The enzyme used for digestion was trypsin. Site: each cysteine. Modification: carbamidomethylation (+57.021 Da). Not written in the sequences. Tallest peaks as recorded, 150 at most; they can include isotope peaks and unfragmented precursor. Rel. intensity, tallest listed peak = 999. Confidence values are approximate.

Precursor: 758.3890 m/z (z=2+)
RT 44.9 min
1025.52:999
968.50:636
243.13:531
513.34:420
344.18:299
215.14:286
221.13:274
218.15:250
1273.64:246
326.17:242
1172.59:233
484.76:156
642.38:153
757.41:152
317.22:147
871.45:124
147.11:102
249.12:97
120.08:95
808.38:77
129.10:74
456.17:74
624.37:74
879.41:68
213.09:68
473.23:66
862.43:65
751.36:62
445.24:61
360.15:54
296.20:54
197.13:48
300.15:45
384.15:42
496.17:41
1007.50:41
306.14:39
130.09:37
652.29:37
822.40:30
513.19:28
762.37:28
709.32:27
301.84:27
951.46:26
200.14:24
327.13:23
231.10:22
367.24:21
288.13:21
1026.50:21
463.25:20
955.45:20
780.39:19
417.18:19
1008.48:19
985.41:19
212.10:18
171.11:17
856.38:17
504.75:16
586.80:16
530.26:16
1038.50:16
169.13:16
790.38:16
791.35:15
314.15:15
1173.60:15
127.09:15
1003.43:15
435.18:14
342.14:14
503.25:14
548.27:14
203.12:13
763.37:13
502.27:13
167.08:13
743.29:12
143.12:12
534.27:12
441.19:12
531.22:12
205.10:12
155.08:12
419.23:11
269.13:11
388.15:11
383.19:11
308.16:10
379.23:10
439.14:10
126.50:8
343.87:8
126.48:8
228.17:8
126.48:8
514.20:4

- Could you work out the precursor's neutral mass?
  1514.763 Da, which is the difference m/z − 1.00728 multiplied by 2.

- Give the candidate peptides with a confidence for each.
  LETFGPNDEPVVAK - 99%

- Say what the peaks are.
  m/z 147.11: y1 +K
m/z 218.15: y2 +A
m/z 317.22: y3 +V
m/z 513.34: y5 +PV
m/z 642.38: y6 +E
m/z 871.45: y8 +ND
m/z 968.50: y9 +P
m/z 484.76: y9(2+)
m/z 1025.52: y10 +G
m/z 1172.59: y11 +F
m/z 586.80: y11(2+)
m/z 1273.64: y12 +T
m/z 243.13: b2 +LE
m/z 344.18: b3 +T
m/z 548.27: b5 +FG
m/z 1003.43: b9
m/z 129.10: y1-H2O
m/z 130.09: y1-NH3
m/z 200.14: y2-H2O
m/z 624.37: y6-H2O
m/z 504.75: y10-NH3(2+)
m/z 326.17: b3-H2O
m/z 473.23: b4-H2O
m/z 530.26: b5-H2O
m/z 856.38: b8-H2O
m/z 215.14: a2
m/z 127.09: internal GP-CO
m/z 143.12: internal VA-CO
m/z 155.08: internal GP
m/z 169.13: internal PV-CO
m/z 171.11: internal VA
m/z 197.13: internal PV
m/z 205.10: internal FG
m/z 212.10: internal PN
m/z 213.09: internal ET-H2O
m/z 221.13: internal TF-CO
m/z 231.10: internal ET
m/z 249.12: internal TF
m/z 269.13: internal GPN
m/z 288.13: internal TFG-H2O
m/z 296.20: internal PVV
m/z 306.14: internal TFG
m/z 327.13: internal PND
m/z 367.24: internal PVVA
m/z 384.15: internal GPND
m/z 456.17: internal PNDE
m/z 652.29: internal PNDEPV
m/z 120.08: F immonium
m/z 1173.60: y11 M+1

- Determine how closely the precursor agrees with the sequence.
  Expected m/z 758.3881; deviation +1.2 ppm.